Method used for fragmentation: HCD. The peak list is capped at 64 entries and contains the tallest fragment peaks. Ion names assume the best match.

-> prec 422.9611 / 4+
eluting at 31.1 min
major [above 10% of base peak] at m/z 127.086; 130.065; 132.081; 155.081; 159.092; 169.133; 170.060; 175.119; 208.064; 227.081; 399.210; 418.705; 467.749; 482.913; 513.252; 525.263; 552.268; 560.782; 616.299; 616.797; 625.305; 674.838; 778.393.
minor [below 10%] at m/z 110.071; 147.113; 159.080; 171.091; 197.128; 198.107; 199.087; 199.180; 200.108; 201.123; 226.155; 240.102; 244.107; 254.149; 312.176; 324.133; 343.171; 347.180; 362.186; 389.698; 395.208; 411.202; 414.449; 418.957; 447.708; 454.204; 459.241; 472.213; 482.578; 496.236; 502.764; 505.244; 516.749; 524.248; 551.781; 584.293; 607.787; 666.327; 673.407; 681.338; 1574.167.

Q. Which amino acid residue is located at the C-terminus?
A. The residue is arginine (R).

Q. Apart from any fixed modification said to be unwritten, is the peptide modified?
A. Modifications to report: none.

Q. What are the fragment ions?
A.
y1	175.12
y2	312.18
y3	399.21
y3++	200.11
y4	513.25
y5	584.29
y6	681.34
y7	778.39
y7++	389.70
y8++	467.75
y9++	525.26
y10++	560.78
y11++	625.31
y12++	674.84
y13+++	482.58
y13++++	362.19
b2	244.11
y8-NH3++	459.24
y9-NH3++	516.75
y10-H2O++	551.78
y10-NH3++	552.27
y11-H2O++	616.30
y11-NH3++	616.80
y12-NH3++	666.33
b8-NH3++	447.71
b9-NH3++	496.24
prec-NH3++++	418.71
int. GP-CO	127.09
int. GP	155.08
int. PV-CO	169.13
int. PV	197.13
int. GPV	254.15
int. ADR	343.17
int. EADR	472.21
imm. H	110.07
imm. W	159.09
prec-NH3++++ iso1	418.96

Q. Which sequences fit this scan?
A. {"WGPVEADRPPANSHR": "99%"}